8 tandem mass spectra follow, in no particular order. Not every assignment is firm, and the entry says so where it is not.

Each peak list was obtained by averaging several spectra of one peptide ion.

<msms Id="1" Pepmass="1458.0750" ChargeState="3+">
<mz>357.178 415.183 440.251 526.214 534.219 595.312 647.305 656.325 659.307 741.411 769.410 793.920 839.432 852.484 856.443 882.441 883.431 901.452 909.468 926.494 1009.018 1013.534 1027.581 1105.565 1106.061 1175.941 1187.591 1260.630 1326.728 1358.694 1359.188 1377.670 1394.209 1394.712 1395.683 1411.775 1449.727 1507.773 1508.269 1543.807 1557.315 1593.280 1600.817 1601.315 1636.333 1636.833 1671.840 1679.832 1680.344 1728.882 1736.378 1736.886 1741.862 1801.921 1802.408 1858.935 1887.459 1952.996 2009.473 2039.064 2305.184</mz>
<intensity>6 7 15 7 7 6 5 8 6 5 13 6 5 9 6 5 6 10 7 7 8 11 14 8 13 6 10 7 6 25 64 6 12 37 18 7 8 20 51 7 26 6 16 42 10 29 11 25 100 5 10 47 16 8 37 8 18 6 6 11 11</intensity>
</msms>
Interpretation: ILQDEGLMISASVVQAPVFYGHAQMVN(+0.98)FEALRPLAAEEAR
Est. probability: 0.90
Modifications: deamidation on N27
Species: Escherichia coli
Annotation:
| m/z | ion |
|---|---|
| 1680.344 | y31++ |
| 1359.188 | y24++ |
| 1508.269 | y27++ |
| 1736.886 | y32++ |
| 1601.315 | y29++ |
| 1394.712 | y25++ |
| 1802.408 | y33++ |
| 1636.833 | y30++ |
| 1887.459 | y35++ |
| 1106.061 | y20++ |
| 769.410 | b7 |
| 1671.840 | b31-H2O++ |
| 1013.534 | b9 |
| 1187.591 | y21++ |
| 656.325 | b6 |
| 1858.935 | y34++ |
| 1449.727 | y26-H2O++ |
| 1009.018 | y18++ |
| 415.183 | internal DEGL |
| 909.468 | y16++ |
| 2009.473 | y37++ |
| 856.443 | y8 |
| 883.431 | b8-NH3 |
| 357.178 | internal LQD |
| 741.411 | a7 |
| 882.441 | b8-H2O |
| 839.432 | y8-NH3 |

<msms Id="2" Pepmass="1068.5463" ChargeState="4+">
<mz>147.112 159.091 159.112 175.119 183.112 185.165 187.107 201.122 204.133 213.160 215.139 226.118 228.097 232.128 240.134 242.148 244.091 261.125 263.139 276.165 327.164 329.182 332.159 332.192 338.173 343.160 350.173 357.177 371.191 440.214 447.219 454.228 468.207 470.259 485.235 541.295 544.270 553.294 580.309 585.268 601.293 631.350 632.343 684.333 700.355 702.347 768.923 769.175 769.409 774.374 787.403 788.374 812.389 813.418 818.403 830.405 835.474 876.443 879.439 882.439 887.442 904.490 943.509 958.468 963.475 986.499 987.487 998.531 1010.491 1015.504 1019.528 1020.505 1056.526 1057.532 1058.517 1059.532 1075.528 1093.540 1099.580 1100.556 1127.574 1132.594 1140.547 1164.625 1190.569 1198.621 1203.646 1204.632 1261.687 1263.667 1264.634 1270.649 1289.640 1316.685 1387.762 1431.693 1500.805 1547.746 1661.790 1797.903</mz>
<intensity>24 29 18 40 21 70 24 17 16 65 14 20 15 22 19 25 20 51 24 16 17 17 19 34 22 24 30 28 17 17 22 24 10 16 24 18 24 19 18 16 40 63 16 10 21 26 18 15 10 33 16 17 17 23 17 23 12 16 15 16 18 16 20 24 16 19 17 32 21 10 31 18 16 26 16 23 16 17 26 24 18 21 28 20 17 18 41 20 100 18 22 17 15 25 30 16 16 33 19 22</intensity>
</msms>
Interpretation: IVLNN(+0.98)GVVSYNDRPILNNLSWQVNPGEHWQIVGPN(+0.98)GAGK
Est. probability: 0.50
Also possible: IVLNNGVVSYNDRPILNNLSWQVN(+0.98)PGEHWQIVGPN(+0.98)GAGK, probability 0.15; IVLNNGVVSYNDRPILN(+0.98)NLSWQVNPGEHWQIVGPN(+0.98)GAGK, probability 0.05; IVLN(+0.98)NGVVSYNDRPILNNLSWQVNPGEHWQIVGPN(+0.98)GAGK, probability 0.05
Positional isomers that this scan does not fully resolve.
Annotation, assuming the first:
| m/z | ion |
|---|---|
| 185.165 | a2 |
| 213.160 | b2 |
| 601.293 | y7 |
| 332.192 | y4 |
| 1547.746 | y15 |
| 774.374 | y15++ |
| 350.173 | internal VSY |
| 159.091 | immonium W |
| 187.107 | y2-NH3 |
| 343.160 | internal LNN(+0.98) |
| 147.112 | y1 |
| 544.270 | y6 |
| 447.219 | y5 |
| 1264.634 | y12 |
| 700.355 | y8 |
| 244.091 | internal N(+0.98)GA |
| 1661.790 | y16 |
| 332.159 | internal VSY-H2O |
| 1127.574 | y11 |
| 371.191 | internal N(+0.98)GVV |
| 204.133 | y2 |
| 876.443 | b16-NH3++ |
| 1289.640 | b12 |
| 1015.504 | y37++++ |

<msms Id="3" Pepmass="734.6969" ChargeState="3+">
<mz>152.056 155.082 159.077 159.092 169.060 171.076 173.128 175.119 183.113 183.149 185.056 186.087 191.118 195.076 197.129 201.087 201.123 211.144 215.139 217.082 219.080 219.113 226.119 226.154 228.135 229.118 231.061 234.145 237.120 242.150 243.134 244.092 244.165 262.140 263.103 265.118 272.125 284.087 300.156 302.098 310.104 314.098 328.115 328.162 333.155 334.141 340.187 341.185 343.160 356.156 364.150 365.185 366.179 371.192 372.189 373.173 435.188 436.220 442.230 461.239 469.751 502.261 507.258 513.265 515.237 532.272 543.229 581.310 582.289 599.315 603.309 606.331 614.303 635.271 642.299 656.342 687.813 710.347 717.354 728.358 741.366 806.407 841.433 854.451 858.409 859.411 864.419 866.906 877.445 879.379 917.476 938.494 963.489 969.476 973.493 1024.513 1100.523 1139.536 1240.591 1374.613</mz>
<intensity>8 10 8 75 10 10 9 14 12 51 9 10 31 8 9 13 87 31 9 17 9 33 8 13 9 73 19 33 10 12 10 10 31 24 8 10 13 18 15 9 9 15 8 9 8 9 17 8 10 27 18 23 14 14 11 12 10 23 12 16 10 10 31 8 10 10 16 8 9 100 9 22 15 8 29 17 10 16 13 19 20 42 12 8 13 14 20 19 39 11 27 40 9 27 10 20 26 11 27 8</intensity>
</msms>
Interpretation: IGLWGTSLGGC(+57.02)HVFNAAAQDK
Est. probability: 0.99
Modifications: carbamidomethylation on C11
Annotation:
| m/z | ion |
|---|---|
| 159.092 | immonium W |
| 262.140 | y2 |
| 864.419 | y8 |
| 866.906 | y17++ |
| 461.239 | y4 |
| 717.354 | y7 |
| 373.173 | y3-NH3 |
| 372.189 | y3-H2O |
| 687.813 | y13++ |
| 532.272 | y5 |
| 963.489 | y9 |
| 603.309 | y6 |
| 1374.613 | y13 |

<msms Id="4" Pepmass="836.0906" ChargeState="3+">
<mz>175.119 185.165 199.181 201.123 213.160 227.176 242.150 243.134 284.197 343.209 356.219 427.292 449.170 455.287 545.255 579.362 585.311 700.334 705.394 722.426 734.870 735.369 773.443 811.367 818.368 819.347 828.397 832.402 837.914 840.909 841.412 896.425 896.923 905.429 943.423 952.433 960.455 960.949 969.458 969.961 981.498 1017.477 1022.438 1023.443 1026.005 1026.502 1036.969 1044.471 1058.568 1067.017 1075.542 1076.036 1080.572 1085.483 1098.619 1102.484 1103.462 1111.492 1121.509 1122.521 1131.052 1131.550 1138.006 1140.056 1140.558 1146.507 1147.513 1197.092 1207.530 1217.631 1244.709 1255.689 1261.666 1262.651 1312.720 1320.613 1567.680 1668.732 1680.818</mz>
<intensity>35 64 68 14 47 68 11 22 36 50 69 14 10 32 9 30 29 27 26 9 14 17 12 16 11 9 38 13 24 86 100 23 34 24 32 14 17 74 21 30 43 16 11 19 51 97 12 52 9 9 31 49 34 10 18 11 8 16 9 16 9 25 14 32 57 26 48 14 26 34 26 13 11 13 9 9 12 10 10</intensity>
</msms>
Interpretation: ILEVLQEPDN(+0.98)HHVSAEDLYKR
Est. probability: 0.85
Also possible: ILEVLQ(+0.98)EPDNHHVSAEDLYKR, probability 0.15
Positional isomers that this scan does not fully resolve.
Modifications: deamidation on N10
Species: Escherichia coli
Annotation, assuming the first:
| m/z | ion |
|---|---|
| 841.412 | y14++ |
| 1026.502 | y17++ |
| 960.949 | y16-H2O++ |
| 356.219 | b3 |
| 199.181 | a2 |
| 227.176 | b2 |
| 185.165 | internal VL-CO |
| 1140.558 | y19++ |
| 1076.036 | y18++ |
| 213.160 | internal VL |
| 981.498 | y8 |
| 175.119 | y1 |
| 896.923 | y15-H2O++ |
| 1217.631 | y10 |
| 1080.572 | y9 |
| 455.287 | b4 |
| 579.362 | y4 |
| 969.961 | y16++ |
| 1131.550 | y19-H2O++ |
| 243.134 | internal LE |
| 735.369 | y12++ |
| 1017.477 | y17-H2O++ |
| 1197.092 | y20++ |
| 427.292 | a4 |
| 832.402 | y14-H2O++ |
| 242.150 | internal LQ |
| 1067.017 | y18-H2O++ |

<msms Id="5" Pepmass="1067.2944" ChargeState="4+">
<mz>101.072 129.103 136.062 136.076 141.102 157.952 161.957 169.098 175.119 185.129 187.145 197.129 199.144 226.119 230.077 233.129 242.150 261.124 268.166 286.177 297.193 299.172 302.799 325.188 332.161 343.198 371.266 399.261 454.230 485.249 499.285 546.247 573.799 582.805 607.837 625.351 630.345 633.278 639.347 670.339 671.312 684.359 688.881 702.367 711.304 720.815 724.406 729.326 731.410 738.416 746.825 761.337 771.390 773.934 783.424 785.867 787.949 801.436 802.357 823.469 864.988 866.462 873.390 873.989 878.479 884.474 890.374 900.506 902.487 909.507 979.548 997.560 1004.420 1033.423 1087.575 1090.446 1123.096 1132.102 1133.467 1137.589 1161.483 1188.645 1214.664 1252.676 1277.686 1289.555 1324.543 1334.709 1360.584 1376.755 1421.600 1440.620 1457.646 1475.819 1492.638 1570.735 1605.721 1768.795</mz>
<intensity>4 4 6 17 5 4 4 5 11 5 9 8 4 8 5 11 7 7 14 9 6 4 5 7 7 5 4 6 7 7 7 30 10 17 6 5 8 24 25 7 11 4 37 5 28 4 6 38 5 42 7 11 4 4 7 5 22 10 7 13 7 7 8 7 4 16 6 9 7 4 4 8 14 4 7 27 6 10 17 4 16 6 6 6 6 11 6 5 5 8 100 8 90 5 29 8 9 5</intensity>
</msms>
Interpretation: ITALSDTVTIQALSGNGEALLTLLDNALPAGVENEQSPNC(+57.02)R
Est. probability: 0.90
Modifications: carbamidomethylation on C40
Annotation:
| m/z | ion |
|---|---|
| 1457.646 | y13 |
| 729.326 | y13++ |
| 546.247 | y4 |
| 633.278 | y5 |
| 1133.467 | y9 |
| 884.474 | b9-H2O |
| 268.166 | b3-H2O |
| 1004.420 | y8 |
| 175.119 | y1 |
| 1289.555 | y11 |
| 761.337 | y6 |
| 801.436 | b8 |
| 286.177 | b3 |
| 187.145 | a2 |
| 226.119 | internal PAG |
| 197.129 | b2-H2O |
| 997.560 | b10-H2O |
| 1440.620 | y13-NH3 |
| 1570.735 | y14 |
| 783.424 | b8-H2O |
| 902.487 | b9 |
| 454.230 | internal PAGVE |
| 325.188 | internal PAGV |
| 1214.664 | b12 |
| 890.374 | y7 |
| 399.261 | b4 |
| 785.867 | y14++ |
| 343.198 | internal TIQ |
| 702.367 | b7 |
| 1360.584 | y12 |
| 684.359 | b7-H2O |
| 299.172 | internal NAL |
| 720.815 | y13-NH3++ |
| 101.072 | immonium Q |
| 371.266 | a4 |

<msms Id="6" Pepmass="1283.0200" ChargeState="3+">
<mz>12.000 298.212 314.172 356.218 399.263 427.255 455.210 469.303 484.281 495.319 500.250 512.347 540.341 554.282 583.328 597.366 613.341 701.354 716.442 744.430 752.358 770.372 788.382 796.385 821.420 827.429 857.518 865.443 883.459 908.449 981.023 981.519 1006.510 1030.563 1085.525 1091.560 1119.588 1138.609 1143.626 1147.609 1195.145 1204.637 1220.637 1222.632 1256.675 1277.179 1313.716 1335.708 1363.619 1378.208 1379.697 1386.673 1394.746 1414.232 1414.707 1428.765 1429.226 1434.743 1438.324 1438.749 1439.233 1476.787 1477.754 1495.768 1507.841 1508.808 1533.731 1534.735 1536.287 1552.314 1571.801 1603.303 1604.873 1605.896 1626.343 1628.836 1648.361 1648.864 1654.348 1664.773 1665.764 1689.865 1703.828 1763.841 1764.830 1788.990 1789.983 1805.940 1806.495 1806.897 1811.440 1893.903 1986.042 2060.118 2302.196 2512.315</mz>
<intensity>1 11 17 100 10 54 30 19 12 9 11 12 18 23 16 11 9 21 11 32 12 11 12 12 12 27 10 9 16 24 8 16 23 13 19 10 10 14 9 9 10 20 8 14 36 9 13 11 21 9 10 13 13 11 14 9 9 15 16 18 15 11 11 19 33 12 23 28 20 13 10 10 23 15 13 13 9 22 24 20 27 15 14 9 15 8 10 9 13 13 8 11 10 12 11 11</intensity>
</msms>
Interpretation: ILELAGFLDSYIPEPERAIDKPFLLPIEDVFSIS
Est. probability: 0.99
Modifications: none
Annotation:
| m/z | ion |
|---|---|
| 356.218 | b3 |
| 427.255 | internal LELA |
| 1256.675 | y22++ |
| 744.430 | b7 |
| 455.210 | internal PIED |
| 1654.348 | y29++ |
| 1006.510 | y9 |
| 554.282 | internal PIEDV |
| 1604.873 | y14 |
| 1648.864 | b29++ isotope |
| 701.354 | internal PIEDVF |
| 1204.637 | b11-H2O |
| 469.303 | b4 |
| 1495.768 | y26++ |
| 540.341 | b5 |
| 314.172 | internal ELA |
| 1605.896 | y14 isotope |
| 1689.865 | y30++ |
| 1222.632 | b11 |
| 1806.495 | b32-NH3++ |
| 1552.314 | y27++ |
| 1394.746 | y24++ |
| 1030.563 | y18++ |
| 2060.118 | y18 |
| 796.385 | y7 |
| 512.347 | a5 |
| 1335.708 | b12 |
| 2512.315 | y22 |
| 1476.787 | y13 |
| 597.366 | b6 |
| 716.442 | a7 |
| 1379.697 | y12 |
| 857.518 | b8 |
| 1119.588 | y10 |
| 1429.226 | y25-H2O++ |
| 1805.940 | b32-H2O++ |
| 1143.626 | y20++ |
| 1648.361 | b29++ |

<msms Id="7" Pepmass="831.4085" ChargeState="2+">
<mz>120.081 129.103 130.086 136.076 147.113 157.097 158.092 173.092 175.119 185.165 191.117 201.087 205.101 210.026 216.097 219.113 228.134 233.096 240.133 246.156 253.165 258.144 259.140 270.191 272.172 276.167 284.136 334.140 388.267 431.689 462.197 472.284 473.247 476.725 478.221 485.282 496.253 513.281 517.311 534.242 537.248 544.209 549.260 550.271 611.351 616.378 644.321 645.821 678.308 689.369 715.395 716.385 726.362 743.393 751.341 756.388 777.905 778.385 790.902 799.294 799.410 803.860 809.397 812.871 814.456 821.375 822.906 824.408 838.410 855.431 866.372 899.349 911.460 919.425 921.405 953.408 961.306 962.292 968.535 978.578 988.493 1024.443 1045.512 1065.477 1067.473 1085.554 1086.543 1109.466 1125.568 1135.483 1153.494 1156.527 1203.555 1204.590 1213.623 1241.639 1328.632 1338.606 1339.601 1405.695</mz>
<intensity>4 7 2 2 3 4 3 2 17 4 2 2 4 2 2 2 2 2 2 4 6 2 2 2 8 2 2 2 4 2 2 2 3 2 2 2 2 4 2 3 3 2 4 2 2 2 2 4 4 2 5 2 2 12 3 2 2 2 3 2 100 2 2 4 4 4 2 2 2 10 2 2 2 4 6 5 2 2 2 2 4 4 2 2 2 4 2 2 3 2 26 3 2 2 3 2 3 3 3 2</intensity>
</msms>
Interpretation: IRNEMVPGVEGGM(+15.99)TR
Est. probability: 0.99
Modifications: oxidation on M13
Species: Escherichia coli
Annotation:
| m/z | ion |
|---|---|
| 799.410 | precursor-CH4SO++ |
| 175.119 | y1 |
| 743.393 | b6 |
| 855.431 | y9-CH4SO |
| 253.165 | b2-NH3 |
| 715.395 | a6 |
| 919.425 | y9 |
| 513.281 | b4 |
| 1085.554 | y11-CH4SO |
| 1328.632 | y13-CH4SO |
| 473.247 | y5-CH4SO |
| 1125.568 | b10 |
| 158.092 | y1-NH3 |
| 537.248 | y5 |
| 270.191 | b2 |
| 822.906 | precursor-NH3++ |
| 485.282 | a4 |
| 276.167 | y2 |
| 644.321 | b5 |
| 259.140 | y2-NH3 |
| 1086.543 | y11-CH4SO isotope |
| 726.362 | b6-NH3 |
| 496.253 | b4-NH3 |

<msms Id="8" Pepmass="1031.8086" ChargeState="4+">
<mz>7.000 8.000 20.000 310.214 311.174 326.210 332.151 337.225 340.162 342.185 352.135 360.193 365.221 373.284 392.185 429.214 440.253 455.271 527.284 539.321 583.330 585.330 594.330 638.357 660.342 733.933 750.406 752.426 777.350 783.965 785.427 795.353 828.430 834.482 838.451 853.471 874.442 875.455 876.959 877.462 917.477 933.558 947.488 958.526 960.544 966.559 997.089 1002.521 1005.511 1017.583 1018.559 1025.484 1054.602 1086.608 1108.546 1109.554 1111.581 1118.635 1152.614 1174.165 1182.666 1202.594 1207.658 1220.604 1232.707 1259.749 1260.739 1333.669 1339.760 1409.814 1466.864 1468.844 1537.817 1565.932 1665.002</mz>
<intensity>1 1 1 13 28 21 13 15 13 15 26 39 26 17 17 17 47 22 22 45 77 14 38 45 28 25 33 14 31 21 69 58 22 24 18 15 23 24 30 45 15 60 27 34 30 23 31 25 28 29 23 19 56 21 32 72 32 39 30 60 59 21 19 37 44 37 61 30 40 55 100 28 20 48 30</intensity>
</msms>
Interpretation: IYDTSSQPLSQILSQVQQDGASIVVGPLLKNNVEELLK
Est. probability: 0.90
Modifications: none
Species: Escherichia coli
Annotation:
| m/z | ion |
|---|---|
| 1466.864 | y13 |
| 1174.165 | y22-NH3++ |
| 1182.666 | y22++ |
| 795.353 | b7 |
| 1054.602 | y20++ |
| 1565.932 | y14 |
| 539.321 | internal PLSQI |
| 1339.760 | y25++ |
| 1118.635 | y21++ |
| 1220.604 | b11 |
| 958.526 | y8 |
| 777.350 | b7-H2O |
| 997.089 | y19++ |
| 1333.669 | b12 |
| 1665.002 | y15 |
| 1005.511 | b9 |
| 733.933 | y13++ |
| 1086.608 | y9 |
| 1202.594 | b11-H2O |
| 392.185 | b3 |
| 373.284 | y3 |

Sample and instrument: Species of origin: Escherichia coli. MS2 fragmentation method: HCD.